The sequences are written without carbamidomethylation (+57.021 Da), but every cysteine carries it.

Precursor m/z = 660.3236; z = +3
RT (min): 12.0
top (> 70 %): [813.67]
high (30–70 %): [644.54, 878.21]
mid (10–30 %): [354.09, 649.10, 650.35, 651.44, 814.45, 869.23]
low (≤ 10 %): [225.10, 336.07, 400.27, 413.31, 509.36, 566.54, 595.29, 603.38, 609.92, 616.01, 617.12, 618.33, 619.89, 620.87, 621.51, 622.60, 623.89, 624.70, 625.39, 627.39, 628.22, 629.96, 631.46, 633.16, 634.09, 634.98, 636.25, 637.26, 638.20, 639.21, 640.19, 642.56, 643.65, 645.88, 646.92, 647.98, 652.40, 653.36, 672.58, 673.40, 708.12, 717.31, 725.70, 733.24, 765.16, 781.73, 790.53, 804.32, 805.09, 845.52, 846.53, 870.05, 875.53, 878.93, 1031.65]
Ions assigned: [(400.27, "y3 +KPR"), (595.29, "y11++"), (623.89, "y12++ +G"), (672.58, "y13++ +P"), (708.12, "y14++ +A"), (765.16, "y15++ +N"), (813.67, "y16++ +P"), (878.21, "y17++ +E"), (631.46, "y18+++ +H"), (225.10, "b2 +SH"), (354.09, "b3 +E"), (636.25, "b6 +PNA"), (336.07, "b3-H2O"), (869.23, "y17-H2O++ or y17-NH3++"), (637.26, "b6 iso1")]
Peptide candidates:
  SHEPNAPGSASVQTSEKPR | 99%
Modifications: none
Molecular formula: C81H131N27O31
Precursor error: -0.7 ppm
Explained intensity: 48%
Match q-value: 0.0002
Measured neutral mass: 1977.949 Da

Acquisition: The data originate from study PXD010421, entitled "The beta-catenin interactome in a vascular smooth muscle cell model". Organism: Rattus norvegicus. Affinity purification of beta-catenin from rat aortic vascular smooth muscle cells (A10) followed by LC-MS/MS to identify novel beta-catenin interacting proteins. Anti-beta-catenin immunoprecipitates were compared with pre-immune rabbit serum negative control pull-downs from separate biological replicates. The sample: strain: A10 (ATCC CRL-1476); material: aortic vascular smooth muscle cells; medium: high glucose DMEM with 10% fetal bovine serum; treatment: rabbit serum control pull-down; extract: immunoprecipitate eluate. Proteins were subjected to digestion with trypsin. The instrument in this experiment was LTQ Orbitrap Elite; ions were fragmented by CID. Fragments were measured at unit resolution, so match them within 0.5 m/z.